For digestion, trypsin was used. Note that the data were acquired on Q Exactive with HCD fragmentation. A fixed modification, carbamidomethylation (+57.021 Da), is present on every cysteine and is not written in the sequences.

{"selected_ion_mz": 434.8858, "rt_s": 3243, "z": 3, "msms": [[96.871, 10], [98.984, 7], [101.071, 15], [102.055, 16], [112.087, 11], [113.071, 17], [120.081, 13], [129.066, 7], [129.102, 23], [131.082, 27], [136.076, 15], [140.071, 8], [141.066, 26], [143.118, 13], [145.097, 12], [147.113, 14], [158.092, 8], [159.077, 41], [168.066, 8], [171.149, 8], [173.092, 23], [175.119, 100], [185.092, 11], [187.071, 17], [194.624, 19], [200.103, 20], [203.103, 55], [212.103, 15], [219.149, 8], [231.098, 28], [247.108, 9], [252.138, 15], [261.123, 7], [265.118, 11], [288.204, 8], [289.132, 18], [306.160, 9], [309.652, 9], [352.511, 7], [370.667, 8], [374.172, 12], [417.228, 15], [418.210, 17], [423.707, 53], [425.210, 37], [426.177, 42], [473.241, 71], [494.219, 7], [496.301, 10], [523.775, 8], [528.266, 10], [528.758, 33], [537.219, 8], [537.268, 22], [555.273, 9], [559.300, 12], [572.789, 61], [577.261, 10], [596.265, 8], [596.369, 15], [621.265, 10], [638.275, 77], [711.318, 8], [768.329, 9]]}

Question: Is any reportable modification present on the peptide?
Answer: Reportable modification: yes; deamidation on N8.

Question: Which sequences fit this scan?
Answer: GTAQVVEN(deam)DGRR
Est. probability: 0.99

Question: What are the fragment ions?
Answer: 175.119 is y1+ | 194.624 is y3++ | 252.138 is y4++ | 309.652 is y5++ | 374.172 is y6++ | 423.707 is y7++ | 473.241 is y8++ | 537.268 is y9++ | 572.789 is y10++ | 159.077 is b2+ | 158.092 is y1-NH3+ | 528.266 is y9-H2O++ | 528.758 is y9-NH3++ | 141.066 is b2-H2O+ | 212.103 is b3-H2O+ | 131.082 is a2+ | 145.097 is internal-TA-CO | 173.092 is internal-TA | 200.103 is internal-AQ | 101.071 is Q immonium | 102.055 is E immonium | 112.087 is R-NH3 immonium

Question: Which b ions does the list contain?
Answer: b2.